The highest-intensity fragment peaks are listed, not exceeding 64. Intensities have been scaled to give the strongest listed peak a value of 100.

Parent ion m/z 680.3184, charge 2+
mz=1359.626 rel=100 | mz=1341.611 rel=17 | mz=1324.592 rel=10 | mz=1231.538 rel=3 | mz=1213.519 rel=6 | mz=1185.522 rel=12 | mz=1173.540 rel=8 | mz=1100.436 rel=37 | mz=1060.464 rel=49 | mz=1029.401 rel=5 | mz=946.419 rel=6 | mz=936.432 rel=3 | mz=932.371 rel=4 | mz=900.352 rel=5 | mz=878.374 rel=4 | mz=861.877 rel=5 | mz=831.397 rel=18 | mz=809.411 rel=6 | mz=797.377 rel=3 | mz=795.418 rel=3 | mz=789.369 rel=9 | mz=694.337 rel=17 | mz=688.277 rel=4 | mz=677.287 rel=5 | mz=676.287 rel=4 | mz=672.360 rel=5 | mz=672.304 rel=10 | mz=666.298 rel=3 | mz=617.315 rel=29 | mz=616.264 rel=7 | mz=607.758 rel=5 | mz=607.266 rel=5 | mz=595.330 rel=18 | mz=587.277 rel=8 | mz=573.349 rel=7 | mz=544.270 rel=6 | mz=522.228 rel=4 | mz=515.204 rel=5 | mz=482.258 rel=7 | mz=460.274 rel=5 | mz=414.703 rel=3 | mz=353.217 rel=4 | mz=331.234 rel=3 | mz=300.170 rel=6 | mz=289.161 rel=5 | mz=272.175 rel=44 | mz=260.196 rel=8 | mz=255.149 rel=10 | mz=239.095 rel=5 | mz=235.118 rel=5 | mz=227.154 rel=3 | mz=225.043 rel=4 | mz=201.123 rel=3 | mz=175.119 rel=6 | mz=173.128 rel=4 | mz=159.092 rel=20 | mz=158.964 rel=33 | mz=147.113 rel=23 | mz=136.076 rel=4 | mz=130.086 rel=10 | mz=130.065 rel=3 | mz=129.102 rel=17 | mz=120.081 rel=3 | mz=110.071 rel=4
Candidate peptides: {"WINDHPDEALK plus a sodium ion in place of a proton (+21.982 Da), site not determined": "90%"}
Protein: ABC uptake transporter, substrate-binding protein (NVIE_024150, A0A060HND3)
Organism: Nitrososphaera viennensis
Precursor neutral mass: 1358.622 Da
Fragment assignments: 147.113 (y1) | 260.196 (y2) | 331.234 (y3) | 482.258 (y4) | 694.337 (y6) | 831.397 (y7) | 946.419 (y8) | 1060.464 (y9) | 1173.540 (y10) | 587.277 (y10^2) | 300.170 (b2) | 666.298 (b5) | 878.374 (b7) | 1029.401 (b8) | 515.204 (b8^2) | 1100.436 (b9) | 1213.519 (b10) | 607.266 (b10^2) | 129.102 (y1-H2O) | 130.086 (y1-NH3) | 522.228 (y9-NH3^2) | 272.175 (a2) | 1185.522 (a10) | 1359.626 (precursor) | 235.118 (HP internal) | 110.071 (imm(H)) | 159.092 (imm(W))

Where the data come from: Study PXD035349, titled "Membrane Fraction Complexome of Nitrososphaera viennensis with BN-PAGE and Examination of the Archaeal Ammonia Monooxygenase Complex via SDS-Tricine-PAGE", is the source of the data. The sample was obtained from Nitrososphaera viennensis EN76. Sample details: strain: EN76; material: membrane fraction; medium: freshwater medium with ammonium chloride and pyruvate; setting: continuous bioreactor culture; extract: n-dodecyl-beta-D-maltoside solubilised membrane proteins, gel bands. Enzyme used for proteolysis: trypsin. Spectra were acquired on Q Exactive HF. Note that fragments of known charge are reported as if singly charged.